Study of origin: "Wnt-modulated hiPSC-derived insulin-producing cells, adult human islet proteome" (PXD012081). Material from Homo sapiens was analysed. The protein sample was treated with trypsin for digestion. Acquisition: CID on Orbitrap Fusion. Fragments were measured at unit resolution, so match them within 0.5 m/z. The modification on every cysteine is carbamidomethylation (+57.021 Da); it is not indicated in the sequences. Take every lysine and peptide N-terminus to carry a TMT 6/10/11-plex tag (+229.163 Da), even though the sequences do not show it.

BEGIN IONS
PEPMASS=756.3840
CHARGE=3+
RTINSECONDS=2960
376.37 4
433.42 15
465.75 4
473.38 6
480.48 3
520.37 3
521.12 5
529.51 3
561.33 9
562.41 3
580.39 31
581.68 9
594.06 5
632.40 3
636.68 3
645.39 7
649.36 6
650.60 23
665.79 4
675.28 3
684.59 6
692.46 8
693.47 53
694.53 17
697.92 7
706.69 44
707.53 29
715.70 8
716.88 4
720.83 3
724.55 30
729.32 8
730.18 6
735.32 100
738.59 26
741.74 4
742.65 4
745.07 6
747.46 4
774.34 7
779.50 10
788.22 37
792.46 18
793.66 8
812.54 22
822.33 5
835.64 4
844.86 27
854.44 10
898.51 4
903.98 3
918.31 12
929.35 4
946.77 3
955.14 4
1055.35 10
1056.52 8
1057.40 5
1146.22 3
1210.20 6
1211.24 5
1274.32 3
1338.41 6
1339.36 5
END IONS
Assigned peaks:
- 376.37: y1+ +K
- 433.42: y2+ +G
- 580.39: y3+ +F
- 693.47: y4+ +L
- 792.46: y5+ +V
- 745.07: y11++
- 854.44: y13++ +AM[Oxidation]
- 955.14: y15++ +SD
- 561.33: b3+ +ESD
- 632.40: b4+ +A
- 738.59: b11++
- 788.22: b12++ +V
- 918.31: b14++ +LF
- 729.32: b11-H2O++
- 844.86: b13++ or y13-H2O++
- 694.53: y4+ isotope
Hits:
* ESDAM[Oxidation]STQDQHVLFGK - high
Modified residues: oxidation on M5 | Molecular formula: C91[13C]8H157N23[15N]2O33S | Monoisotopic mass: 2266.1305 Da | Share of listed intensity explained: 38% | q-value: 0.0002 | Protein: A-kinase anchor protein 9 (AKAP9, Q99996) | Position in protein: 2267-2282 | Observed mass: 2266.130 Da | Order not fixed by the main ion series: S2-D3, S6-H11